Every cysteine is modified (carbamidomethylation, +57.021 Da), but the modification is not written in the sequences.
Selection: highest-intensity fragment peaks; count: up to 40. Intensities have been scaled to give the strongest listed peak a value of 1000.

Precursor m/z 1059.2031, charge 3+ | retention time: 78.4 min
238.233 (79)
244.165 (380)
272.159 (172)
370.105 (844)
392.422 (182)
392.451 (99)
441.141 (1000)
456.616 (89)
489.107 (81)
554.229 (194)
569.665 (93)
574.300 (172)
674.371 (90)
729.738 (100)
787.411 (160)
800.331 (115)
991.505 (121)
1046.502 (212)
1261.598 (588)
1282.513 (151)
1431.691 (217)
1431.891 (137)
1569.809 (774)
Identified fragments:
  244.165 y(2)
  272.159 b(3)
  574.300 y(5)
  787.411 y(7)
  1046.502 y(9)
  1261.598 y(12)
  1431.691 y(14)
Likeliest peptide: TAVLDYVEPTPIGTTWGLGGTCVNVGCIPK (tentative)

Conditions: Sample from Schistosoma mansoni. Sample conditions: material: esophageal fragment of adult worm; time: adult, 45 days after mouse infection. Enzymatic digestion was performed using trypsin. Instrument | Q Exactive HF.